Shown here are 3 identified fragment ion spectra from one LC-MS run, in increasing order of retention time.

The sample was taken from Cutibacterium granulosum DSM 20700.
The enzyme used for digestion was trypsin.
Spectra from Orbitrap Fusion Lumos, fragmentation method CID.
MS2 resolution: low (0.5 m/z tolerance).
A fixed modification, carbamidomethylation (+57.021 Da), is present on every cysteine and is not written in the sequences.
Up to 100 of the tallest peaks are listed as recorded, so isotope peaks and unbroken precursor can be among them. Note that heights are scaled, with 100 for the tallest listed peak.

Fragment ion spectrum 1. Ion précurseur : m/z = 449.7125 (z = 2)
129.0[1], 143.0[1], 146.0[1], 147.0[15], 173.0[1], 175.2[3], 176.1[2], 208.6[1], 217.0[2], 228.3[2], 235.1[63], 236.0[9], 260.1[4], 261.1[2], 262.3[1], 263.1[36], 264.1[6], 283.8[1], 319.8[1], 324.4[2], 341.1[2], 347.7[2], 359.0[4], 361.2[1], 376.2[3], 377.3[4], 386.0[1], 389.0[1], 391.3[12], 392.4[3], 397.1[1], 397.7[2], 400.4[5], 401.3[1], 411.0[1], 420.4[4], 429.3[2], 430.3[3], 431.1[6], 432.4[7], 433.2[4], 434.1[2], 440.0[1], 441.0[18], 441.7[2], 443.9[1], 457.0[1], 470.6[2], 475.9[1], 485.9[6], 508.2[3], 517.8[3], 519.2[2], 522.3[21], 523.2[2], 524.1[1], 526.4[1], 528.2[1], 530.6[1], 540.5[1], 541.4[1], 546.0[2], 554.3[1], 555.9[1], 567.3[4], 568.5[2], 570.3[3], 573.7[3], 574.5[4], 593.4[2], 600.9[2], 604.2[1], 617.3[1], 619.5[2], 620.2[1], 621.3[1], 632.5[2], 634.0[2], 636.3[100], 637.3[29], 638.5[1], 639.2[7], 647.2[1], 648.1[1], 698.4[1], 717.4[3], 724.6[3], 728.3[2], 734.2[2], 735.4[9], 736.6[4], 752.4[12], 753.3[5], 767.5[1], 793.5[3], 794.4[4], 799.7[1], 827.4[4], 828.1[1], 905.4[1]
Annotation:
y1: 147.0
y2: 260.1
y3: 391.3
y4: 522.3
y5: 636.3
b2: 263.1
b3: 377.3
b4: 508.2
b5: 639.2
b6: 752.4
b3-H2O: 359.0
b6-NH3: 735.4
a2: 235.1
parent-H2O(2+): 441.0
y4 13C: 523.2
y5 13C: 637.3
b6 13C: 753.3
Interpretation: DFNMMLK - 99%
Modifications: none | Stretches of unproven order: D1-F2

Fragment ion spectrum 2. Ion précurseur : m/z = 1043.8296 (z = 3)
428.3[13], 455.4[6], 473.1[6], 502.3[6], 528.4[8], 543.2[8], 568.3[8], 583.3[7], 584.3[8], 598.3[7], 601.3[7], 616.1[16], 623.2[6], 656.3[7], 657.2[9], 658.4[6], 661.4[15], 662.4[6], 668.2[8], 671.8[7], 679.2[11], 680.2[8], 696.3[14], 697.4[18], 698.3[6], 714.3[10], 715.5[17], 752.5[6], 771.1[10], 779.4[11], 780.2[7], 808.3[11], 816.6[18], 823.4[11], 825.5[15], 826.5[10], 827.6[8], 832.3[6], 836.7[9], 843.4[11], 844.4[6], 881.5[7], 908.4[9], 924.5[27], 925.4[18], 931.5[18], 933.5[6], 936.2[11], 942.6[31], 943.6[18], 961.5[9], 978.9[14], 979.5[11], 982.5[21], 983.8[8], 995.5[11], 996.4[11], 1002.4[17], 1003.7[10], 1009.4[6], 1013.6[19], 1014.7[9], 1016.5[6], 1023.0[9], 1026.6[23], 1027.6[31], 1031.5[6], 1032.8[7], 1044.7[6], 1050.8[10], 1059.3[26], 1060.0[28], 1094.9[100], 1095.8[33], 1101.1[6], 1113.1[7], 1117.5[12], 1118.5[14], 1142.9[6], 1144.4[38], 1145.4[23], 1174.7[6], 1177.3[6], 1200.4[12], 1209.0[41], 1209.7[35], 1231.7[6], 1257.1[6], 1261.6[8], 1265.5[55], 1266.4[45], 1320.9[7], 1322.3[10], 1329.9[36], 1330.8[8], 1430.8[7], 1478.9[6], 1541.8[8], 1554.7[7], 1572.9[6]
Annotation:
y5: 661.4
y8: 931.5
y9: 1002.4
y10: 1117.5
y11(2+): 616.1
y13(2+): 715.5
y14(2+): 779.4
y19(2+): 1059.3
y20(2+): 1094.9
y21(2+): 1144.4
y22(2+): 1209.0
y23(2+): 1265.5
b5: 473.1
b6: 601.3
b7: 714.3
b8: 843.4
b9: 942.6
b10: 1013.6
b15: 1572.9
b6-H2O: 583.3
b6-NH3: 584.3
b7-NH3: 697.4
b8-H2O: 825.5
b9-H2O: 924.5
b10-H2O: 995.5
y5 13C: 662.4
b7-NH3 13C: 698.3
b8-H2O 13C: 826.5
b8 13C: 844.4
b9-H2O 13C: 925.4
b9 13C: 943.6
b10 13C: 1014.7
Interpretation: GETGQQLEVACSQALQAQIDAGNVTM(ox)HTR - 99%
Modifications: oxidation on M26 | Stretches of unproven order: G1-Q5, C11-L15, A17-Q18, G22-V24, T25-R29

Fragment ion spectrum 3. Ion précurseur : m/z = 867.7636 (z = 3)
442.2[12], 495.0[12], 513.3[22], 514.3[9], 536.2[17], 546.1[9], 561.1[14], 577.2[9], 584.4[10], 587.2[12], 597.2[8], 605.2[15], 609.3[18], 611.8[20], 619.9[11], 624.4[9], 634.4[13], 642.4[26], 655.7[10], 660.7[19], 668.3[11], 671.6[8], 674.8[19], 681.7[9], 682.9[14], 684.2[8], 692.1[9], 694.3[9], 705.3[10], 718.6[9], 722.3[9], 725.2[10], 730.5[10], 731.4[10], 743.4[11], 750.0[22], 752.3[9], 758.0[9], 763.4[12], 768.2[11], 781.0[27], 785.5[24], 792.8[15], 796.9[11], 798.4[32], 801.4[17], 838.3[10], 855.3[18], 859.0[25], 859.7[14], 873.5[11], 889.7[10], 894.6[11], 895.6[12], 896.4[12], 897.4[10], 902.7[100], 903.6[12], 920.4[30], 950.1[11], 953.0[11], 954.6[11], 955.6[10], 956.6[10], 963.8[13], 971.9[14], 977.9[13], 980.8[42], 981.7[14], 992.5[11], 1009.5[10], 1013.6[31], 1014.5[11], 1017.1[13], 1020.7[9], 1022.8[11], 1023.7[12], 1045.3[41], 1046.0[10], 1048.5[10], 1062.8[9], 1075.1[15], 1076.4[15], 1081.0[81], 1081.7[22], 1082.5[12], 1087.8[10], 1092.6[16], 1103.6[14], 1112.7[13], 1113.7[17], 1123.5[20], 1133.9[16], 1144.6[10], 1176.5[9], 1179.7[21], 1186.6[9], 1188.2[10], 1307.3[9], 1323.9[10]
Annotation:
y5: 609.3
y14(2+): 750.0
y15(2+): 785.5
y16(2+): 859.0
y17(2+): 902.7
y19(2+): 980.8
y20(2+): 1045.3
y21(2+): 1081.0
y22(2+): 1144.6
b4: 442.2
b5: 513.3
b6: 642.4
b8: 798.4
b11: 1103.6
b5 13C: 514.3
Interpretation: AELQAEGVSFASDTDTEVAAHLIAR - 90%
Modifications: none | Stretches of unproven order: A1-L3, G7-V8, S12-A20, H21-R25